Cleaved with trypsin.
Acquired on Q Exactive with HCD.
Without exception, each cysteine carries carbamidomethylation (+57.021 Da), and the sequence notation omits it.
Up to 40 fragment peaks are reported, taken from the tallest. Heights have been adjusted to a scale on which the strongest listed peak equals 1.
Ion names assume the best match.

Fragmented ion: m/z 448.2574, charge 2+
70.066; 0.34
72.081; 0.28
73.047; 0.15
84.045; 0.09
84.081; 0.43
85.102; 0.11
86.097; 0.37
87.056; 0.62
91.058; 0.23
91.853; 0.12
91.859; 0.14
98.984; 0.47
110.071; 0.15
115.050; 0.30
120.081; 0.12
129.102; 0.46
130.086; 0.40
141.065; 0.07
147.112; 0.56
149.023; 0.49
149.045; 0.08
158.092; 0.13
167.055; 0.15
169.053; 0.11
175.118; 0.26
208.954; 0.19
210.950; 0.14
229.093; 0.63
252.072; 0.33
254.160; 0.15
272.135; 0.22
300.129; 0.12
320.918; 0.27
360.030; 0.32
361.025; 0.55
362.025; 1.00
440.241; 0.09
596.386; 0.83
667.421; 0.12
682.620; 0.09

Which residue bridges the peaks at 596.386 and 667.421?
Measured gap 71.035 versus residue mass 71.037: a match to alanine (A).

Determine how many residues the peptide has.
Residues: 9.

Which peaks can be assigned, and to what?
| m/z | ion |
|---|---|
| 147.11 | y1 |
| 596.39 | y5 |
| 667.42 | y6 |
| 115.05 | b2 |
| 229.09 | b3 |
| 300.13 | b4 |
| 129.10 | y1-H2O |
| 130.09 | y1-NH3 |
| 87.06 | a2 |
| 272.14 | a4 |
| 70.07 | imm. P |
| 72.08 | imm. V |
| 84.08 | imm. K-NH3 |

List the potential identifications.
{"GGNAPRPVK": "confident"}

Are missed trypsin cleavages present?
None present.

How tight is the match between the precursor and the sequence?
-3.7 ppm, based on a calculated m/z of 448.2591.